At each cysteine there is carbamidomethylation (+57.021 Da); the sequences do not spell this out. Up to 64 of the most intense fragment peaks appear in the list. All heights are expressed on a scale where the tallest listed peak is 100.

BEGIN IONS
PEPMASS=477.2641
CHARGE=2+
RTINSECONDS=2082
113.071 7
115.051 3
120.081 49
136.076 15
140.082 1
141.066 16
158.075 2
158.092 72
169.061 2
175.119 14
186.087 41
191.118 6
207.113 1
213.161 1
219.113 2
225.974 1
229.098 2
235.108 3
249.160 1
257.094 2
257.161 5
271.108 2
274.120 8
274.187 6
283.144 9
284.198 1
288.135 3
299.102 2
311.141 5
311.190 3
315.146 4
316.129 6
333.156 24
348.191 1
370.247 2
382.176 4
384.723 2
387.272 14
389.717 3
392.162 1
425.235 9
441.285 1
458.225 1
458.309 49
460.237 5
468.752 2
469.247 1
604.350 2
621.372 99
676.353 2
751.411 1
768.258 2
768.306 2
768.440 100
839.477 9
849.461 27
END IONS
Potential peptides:
* NAFYAIVR 0.99
Mods: none; Molecular formula: C45H68N12O11; Mass error: +0.6 ppm; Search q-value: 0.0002; Measured neutral mass: 952.514 Da
Ion assignments:
120.081 F immonium
136.076 Y immonium
158.092 a2
169.061 b2-NH3
175.119 y1
186.087 b2
191.118 int AF-CO
207.113 int YA-CO
213.161 int IV
219.113 int AF
235.108 int YA
257.161 y2-NH3
274.187 y2
283.144 int FY-CO
284.198 int AIV
311.141 int FY
311.190 y5++
315.146 b3-H2O
316.129 b3-NH3
333.156 b3
348.191 int YAI
370.247 y3-NH3
382.176 int AFY
384.723 y6++
387.272 y3
441.285 y4-NH3
458.309 y4
468.752 parent-NH3++
604.350 y5-NH3
621.372 y5
751.411 y6-NH3
768.440 y6
839.477 y7

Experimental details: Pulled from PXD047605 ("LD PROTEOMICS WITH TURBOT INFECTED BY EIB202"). This one is from Scophthalmus maximus. Turbot were injected intraperitoneally with PBS, live Edwardsiella piscicida EIB202, or inactivated EIB202 to test how immune stimulation changes the liver lipid droplet proteome. Liver lipid droplets were isolated 48 hours after injection and analysed by label-free quantitative proteomics. Conditions of this sample: material: liver lipid droplets; time: 48 hours post-injection; treatment: PBS injection (control). Proteins were cut into peptides with trypsin. Spectra were acquired by HCD fragmentation; the instrument was Q Exactive HF.